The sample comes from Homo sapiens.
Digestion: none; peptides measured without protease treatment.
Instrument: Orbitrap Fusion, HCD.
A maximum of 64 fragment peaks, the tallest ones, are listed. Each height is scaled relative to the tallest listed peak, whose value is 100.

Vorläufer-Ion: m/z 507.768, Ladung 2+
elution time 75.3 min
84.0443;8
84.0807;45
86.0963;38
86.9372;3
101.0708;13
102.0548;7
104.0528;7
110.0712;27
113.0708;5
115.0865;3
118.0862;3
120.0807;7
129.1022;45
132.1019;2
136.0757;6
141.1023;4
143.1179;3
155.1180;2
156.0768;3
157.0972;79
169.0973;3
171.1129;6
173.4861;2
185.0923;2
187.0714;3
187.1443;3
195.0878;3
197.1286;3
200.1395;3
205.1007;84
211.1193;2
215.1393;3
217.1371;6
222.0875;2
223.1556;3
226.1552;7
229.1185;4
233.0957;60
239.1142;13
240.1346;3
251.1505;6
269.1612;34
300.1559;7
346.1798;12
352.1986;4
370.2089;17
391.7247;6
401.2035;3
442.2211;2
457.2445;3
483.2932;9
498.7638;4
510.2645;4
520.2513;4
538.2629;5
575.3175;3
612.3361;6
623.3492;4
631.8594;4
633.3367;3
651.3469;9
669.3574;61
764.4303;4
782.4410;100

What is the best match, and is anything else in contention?
TMLGEITHL
Confidence: secure, 99%

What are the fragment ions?
84.04 imm. E-H2O; 86.10 imm. L/I; 102.05 imm. E; 104.05 imm. M; 110.07 imm. H; 132.10 y1; 143.12 LG-CO internal; 171.11 LG internal; 187.07 GE internal; 187.14 IT-CO internal; 197.13 IT-H2O internal; 205.10 a2; 211.12 TH-CO internal; 215.14 IT internal; 233.10 b2; 239.11 TH internal; 251.15 y2-H2O; 269.16 y2; 300.16 LGE internal; 346.18 b3; 352.20 y3-H2O; 370.21 y3; 391.72 y7++; 401.20 GEIT internal; 442.22 b8++; 457.24 y8++; 483.29 y4; 498.76 parent-H2O++; 612.34 y5; 651.35 y6-H2O; 669.36 y6; 764.43 y7-H2O; 782.44 y7

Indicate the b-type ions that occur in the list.
b2, b3 and b8.

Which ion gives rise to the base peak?
m/z 782.4410 is assigned as y7, that is, the last 7 residues (LGEITHL), charge 1+.